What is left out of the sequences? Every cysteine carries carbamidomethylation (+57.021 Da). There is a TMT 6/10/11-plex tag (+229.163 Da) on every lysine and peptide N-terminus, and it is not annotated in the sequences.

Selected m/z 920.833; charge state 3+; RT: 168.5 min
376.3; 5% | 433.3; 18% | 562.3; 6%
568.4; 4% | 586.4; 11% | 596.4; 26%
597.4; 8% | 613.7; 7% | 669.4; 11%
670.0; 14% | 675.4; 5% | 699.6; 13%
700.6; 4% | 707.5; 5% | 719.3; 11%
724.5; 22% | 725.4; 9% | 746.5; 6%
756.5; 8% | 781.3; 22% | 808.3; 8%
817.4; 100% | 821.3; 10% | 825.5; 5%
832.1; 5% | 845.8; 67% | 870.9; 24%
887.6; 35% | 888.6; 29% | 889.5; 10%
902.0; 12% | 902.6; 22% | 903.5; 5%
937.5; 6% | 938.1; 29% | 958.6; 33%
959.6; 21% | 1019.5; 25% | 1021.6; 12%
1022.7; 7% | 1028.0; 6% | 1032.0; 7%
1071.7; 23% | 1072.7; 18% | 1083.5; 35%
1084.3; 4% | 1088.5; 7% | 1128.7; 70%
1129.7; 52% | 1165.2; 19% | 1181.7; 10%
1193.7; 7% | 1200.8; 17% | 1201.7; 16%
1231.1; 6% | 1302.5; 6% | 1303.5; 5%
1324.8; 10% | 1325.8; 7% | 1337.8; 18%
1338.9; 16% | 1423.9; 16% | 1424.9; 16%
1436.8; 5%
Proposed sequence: AVSVLGCPDPVVHEIAYQYGK
How sure: 99%
Calculated mass: 2759.4722 Da
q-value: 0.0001
Source protein: All trans-polyprenyl-diphosphate synthase PDSS1 (PDSS1, Q5T2R2)
Organism: Homo sapiens
Neutral mass: 2759.477 Da
Residues whose order the peaks leave open: A1-V4, C7-D9
Peak labels:
mz,ion
376.3,y1
433.3,y2
568.4,b4-H2O
586.4,b4
596.4,y3
597.4,y3 M+1
613.7,b10++
669.4,y15+++ or y9++
699.6,b5
700.6,b5 M+1
707.5,y4-NH3
719.3,y10++
724.5,y4
725.4,y4 M+1
756.5,b6
781.3,b13++
817.4,y12++
845.8,b14++
887.6,y5
902.0,b15++
937.5,b16++
958.6,y6
959.6,y6 M+1
1019.5,b17++
1071.7,y7
1072.7,y7 M+1
1083.5,b18++
1128.7,b9
1129.7,b9 M+1
1200.8,y8
1201.7,y8 M+1
1324.8,b11
1325.8,b11 M+1
1337.8,y9
1338.9,y9 M+1
1423.9,b12
1424.9,b12 M+1
1436.8,y10

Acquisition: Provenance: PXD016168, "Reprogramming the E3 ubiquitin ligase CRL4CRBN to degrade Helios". The sample under study is from Homo sapiens. The proteins were cleaved with trypsin. Mass spectrometer: Orbitrap Fusion Lumos. Fragmentation method: CID. Fragment tolerance: 0.5 m/z.